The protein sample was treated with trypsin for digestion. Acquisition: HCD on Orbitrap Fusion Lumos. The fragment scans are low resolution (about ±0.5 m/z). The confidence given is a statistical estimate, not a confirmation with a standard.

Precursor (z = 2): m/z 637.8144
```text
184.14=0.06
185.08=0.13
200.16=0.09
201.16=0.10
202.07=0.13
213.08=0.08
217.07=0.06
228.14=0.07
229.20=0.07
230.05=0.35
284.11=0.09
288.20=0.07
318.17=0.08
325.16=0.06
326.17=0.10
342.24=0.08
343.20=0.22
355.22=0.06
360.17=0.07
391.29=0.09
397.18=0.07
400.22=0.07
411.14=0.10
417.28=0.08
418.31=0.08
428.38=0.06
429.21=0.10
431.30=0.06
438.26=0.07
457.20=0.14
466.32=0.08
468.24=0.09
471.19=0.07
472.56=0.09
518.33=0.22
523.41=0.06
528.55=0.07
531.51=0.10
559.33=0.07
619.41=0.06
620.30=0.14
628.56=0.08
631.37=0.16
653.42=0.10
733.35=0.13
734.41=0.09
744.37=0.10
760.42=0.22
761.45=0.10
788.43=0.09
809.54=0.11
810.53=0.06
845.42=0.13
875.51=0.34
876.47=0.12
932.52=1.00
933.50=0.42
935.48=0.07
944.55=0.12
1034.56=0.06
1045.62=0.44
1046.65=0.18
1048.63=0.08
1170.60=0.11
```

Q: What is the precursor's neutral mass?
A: Neutral mass = 2 × (m/z − 1.00728) = 1273.614 Da.

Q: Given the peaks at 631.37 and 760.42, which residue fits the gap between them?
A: The match is glutamate (E): gap 129.05, residue mass 129.04.

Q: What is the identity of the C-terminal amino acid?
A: Arginine, R.

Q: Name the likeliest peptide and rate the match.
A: NDLGDELTELR
Reliability: confident
Other possibilities: none in contention

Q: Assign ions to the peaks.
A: y2+ = 288.20 | y3+ = 417.28 | y4+ = 518.33 | y5+ = 631.37 | y6+ = 760.42 | y7+ = 875.51 | y7++ = 438.26 | y8+ = 932.52 | y9+ = 1045.62 | y9++ = 523.41 | b2+ = 230.05 | b3+ = 343.20 | b2-NH3+ = 213.08 | b3-H2O+ = 325.16 | b3-NH3+ = 326.17 | a2+ = 202.07 | y6+ iso1 = 761.45 | y7+ iso1 = 876.47 | y8+ iso1 = 933.50 | y9+ iso1 = 1046.65

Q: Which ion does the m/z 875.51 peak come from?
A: The peak at m/z 875.51 is assigned to y7+, which represents the last 7 residues (DELTELR), charge 1+.

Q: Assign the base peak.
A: Peak at m/z 932.52, assigned y8+: the last 8 residues (GDELTELR), charge 1+.